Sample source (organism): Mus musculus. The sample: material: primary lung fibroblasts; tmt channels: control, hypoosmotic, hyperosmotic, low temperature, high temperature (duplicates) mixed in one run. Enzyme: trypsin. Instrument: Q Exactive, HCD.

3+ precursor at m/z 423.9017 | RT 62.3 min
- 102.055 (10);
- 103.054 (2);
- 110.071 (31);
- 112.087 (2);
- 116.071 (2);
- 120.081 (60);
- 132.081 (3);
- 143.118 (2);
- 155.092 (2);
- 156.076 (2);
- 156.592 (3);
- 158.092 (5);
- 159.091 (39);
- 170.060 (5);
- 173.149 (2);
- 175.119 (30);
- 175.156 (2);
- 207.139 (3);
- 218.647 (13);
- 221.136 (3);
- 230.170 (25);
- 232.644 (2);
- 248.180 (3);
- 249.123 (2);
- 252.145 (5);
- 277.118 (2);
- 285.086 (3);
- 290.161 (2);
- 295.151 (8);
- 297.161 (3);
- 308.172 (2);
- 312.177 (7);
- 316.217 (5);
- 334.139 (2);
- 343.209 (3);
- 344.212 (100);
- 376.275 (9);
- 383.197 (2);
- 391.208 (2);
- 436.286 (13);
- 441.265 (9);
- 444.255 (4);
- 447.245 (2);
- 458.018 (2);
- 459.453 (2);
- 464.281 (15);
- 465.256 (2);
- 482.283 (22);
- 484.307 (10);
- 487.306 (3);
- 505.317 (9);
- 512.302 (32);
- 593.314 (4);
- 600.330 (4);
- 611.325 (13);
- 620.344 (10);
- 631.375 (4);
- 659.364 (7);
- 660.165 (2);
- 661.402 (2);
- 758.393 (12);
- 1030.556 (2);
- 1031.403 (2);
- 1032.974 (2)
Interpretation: [+229.1629]-NPAFEGLHR
How sure: 99%
Bonds covered: 7 of 8 | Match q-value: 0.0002 | Species: Mus musculus | Measured neutral mass: 1268.683 Da | Order not shown by the fragments: G6-L7
What each peak is:
175.119 y1
312.177 y2
156.592 y2++
482.283 y4
611.325 y5
758.393 y6
344.212 b1
441.265 b2
512.302 b3
659.364 b4
158.092 y1-NH3
295.151 y2-NH3
465.256 y4-NH3
593.314 y5-H2O
297.161 y5-H2O++
316.217 a1
484.307 a3
631.375 a4
249.123 int FE-CO
277.118 int FE
308.172 int GLH
334.139 int FEG
102.055 E immonium
110.071 H immonium
112.087 R-NH3 immonium
120.081 F immonium
230.170 tag ion